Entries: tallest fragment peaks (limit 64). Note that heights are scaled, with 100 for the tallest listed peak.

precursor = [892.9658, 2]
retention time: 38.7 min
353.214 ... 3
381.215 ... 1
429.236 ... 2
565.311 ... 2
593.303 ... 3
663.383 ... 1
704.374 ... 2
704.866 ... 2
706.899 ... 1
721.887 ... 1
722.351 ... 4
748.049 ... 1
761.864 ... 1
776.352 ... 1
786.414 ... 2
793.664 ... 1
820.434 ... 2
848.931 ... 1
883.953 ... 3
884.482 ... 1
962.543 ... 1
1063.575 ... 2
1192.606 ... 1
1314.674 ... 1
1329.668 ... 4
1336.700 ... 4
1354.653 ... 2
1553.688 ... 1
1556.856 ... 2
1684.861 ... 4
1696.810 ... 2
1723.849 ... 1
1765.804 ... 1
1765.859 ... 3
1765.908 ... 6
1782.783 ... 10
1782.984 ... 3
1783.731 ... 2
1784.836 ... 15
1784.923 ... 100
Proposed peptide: VNELHETGEIVNGFVK - probable, 90%
PTMs: none; Molecular formula: C79H125N21O26; Mass error: +3.7 ppm; Matched intensity: 63%; Bonds covered: 7 of 15; Protein's organism: Chryseobacterium nematophagum; Precursor neutral mass: 1783.917 Da
Peak assignments: {"a(5)+": 565.31, "b(5)+": 593.30, "y(6)+": 663.38, "y(13)++": 721.89, "b(6)+": 722.35, "b(14)-NH3++": 761.86, "y(14)++": 786.41, "parent-H2O++": 883.95, "y(9)+": 962.54, "y(10)+": 1063.58, "y(11)+": 1192.61, "y(12)+": 1329.67, "parent+": 1784.92}

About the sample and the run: The specimen is from Chryseobacterium nematophagum. Sample details: material: culture supernatant (secreted proteins); time: overnight culture; extract: TCA precipitation. The peptides come from proteins digested with trypsin. Mass spectrometer: timsTOF HT.